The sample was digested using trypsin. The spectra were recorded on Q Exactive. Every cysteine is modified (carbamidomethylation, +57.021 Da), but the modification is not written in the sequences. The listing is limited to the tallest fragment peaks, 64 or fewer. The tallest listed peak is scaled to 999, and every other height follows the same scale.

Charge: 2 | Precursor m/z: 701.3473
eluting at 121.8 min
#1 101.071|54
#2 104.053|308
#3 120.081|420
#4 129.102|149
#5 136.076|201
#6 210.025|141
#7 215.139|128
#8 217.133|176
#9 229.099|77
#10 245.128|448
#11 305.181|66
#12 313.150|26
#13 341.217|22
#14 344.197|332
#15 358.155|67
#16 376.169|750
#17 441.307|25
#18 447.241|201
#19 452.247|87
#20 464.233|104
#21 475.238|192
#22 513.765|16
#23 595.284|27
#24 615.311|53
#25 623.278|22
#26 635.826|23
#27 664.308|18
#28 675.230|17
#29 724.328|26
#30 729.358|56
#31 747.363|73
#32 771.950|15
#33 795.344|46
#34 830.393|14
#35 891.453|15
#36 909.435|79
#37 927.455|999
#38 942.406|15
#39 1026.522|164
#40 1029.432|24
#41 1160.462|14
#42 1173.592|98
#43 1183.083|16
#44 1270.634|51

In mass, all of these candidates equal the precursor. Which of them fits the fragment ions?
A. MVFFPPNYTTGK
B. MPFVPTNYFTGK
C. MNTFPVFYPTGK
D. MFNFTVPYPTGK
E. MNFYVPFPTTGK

B, namely MPFVPTNYFTGK. b and y ions matched in the spectrum: 3 for A, 15 for B, 3 for C, 3 for D and 3 for E.

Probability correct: 99%
Peak identities: 927.455 [y8] | 376.169 [b3] | 245.128 [internal PF] | 120.081 [immonium F] | 344.197 [internal PFV] | 104.053 [immonium M] | 447.241 [a4] | 136.076 [immonium Y] | 475.238 [b4] | 217.133 [internal PF-CO] | 1026.522 [y9] | 129.102 [y1-H2O] | 464.233 [y8++] | 1173.592 [y10] | 452.247 [y4] | 909.435 [y8-H2O] | 229.099 [b2] | 358.155 [b3-H2O] | 305.181 [y3] | 729.358 [y6] | 615.311 [y5] | 1270.634 [y11] | 313.150 [internal PTN] | 724.328 [internal PTNYFT] | 635.826 [y11++] | 623.278 [internal PTNYF] | 513.765 [y9++] | 830.393 [y7]